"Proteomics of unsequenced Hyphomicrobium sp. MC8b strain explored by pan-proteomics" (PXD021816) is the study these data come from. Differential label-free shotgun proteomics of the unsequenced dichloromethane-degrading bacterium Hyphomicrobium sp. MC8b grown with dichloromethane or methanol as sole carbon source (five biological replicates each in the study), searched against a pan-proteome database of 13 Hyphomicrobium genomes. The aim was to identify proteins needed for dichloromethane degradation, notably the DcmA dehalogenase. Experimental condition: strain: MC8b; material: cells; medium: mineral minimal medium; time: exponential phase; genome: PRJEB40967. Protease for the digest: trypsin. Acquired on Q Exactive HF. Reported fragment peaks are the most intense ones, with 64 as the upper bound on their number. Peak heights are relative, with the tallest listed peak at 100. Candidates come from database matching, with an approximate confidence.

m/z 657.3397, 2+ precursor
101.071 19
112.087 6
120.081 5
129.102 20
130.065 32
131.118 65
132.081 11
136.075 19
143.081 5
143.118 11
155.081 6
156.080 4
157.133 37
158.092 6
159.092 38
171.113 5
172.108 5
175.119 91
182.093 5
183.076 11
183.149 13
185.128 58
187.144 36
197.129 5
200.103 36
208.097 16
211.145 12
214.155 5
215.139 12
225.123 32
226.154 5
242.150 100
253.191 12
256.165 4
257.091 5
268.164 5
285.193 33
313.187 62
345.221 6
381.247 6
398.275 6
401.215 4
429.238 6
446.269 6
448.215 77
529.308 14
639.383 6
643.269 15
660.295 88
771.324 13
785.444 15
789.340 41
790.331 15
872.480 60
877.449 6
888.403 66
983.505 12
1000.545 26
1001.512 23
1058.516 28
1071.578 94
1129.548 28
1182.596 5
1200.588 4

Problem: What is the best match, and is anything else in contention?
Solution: IAAGLVEPDSGER
How sure: secure

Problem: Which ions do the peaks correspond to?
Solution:
- 112.087: Imm-R-NH3
- 143.081: int. AA
- 143.118: int. GL-CO
- 157.133: a2+
- 158.092: y1-NH3+
- 171.113: int. GL
- 175.119: y1+
- 185.128: b2+
- 200.103: int. AAG
- 242.150: int. AGL
- 256.165: b3+
- 285.193: a4+
- 313.187: b4+
- 448.215: y4+
- 643.269: y6-NH3+
- 660.295: y6+
- 771.324: y7-H2O+
- 789.340: y7+
- 888.403: y8+
- 1058.516: y10+
- 1129.548: y11+
- 1200.588: y12+

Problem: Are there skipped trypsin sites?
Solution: No.

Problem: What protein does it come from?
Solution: ATP-binding protein Uup (uup, A0A1I7MUZ4, Hyphomicrobium facile), residues 50 to 62.

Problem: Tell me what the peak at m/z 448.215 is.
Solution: The identity of the m/z 448.215 peak is y4+: the last 4 residues (SGER), charge 1+.

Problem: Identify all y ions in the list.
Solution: y1, y4, y6, y7, y8, y10, y11 and y12.